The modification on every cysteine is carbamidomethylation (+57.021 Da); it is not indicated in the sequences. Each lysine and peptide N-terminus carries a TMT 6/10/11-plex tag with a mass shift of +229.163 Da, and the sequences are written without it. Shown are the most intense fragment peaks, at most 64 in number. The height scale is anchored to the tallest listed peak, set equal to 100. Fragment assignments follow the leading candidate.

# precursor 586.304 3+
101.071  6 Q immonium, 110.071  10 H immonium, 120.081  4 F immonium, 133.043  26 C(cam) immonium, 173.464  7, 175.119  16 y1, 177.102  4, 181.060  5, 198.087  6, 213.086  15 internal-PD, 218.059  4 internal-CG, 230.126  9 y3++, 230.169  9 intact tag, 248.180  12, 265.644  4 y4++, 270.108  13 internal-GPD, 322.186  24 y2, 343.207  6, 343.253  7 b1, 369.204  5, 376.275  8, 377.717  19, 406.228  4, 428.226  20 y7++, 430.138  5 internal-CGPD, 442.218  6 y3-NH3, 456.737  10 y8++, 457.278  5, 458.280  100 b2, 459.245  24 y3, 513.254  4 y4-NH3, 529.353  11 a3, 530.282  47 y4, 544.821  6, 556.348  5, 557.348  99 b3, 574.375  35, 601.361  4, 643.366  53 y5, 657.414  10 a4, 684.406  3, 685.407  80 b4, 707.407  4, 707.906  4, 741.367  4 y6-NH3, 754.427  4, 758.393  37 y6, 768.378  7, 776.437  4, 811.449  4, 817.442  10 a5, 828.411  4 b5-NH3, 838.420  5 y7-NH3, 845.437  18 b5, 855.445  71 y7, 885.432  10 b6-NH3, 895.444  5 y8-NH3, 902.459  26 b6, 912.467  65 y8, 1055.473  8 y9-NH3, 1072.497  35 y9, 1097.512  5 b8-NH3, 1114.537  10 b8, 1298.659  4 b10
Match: LDVQCGPDLAHFR (prob. 99%)
Modifications: only the fixed ones | Formula: C74[13C]4H122N21[15N]O22S | Theoretical neutral mass: 1755.8929 Da | Cleavages seen: 12 of 12 | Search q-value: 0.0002 | Protein match: UDP-N-acetylglucosamine transferase subunit ALG13 (ALG13, G0S9I9) | Residues: 54-66 | Species: Chaetomium thermophilum

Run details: The sample analysed here came from Thermochaetoides thermophila. Conditions of this sample: strain: CGMCC 3.17990; material: mycelium; medium: CCM medium; time: 3 days growth; temperature: 30, 50 and 55 °C mixed in one TMT set; fraction: 3. Digest: trypsin. Instrument = Q Exactive Plus; fragmentation = HCD.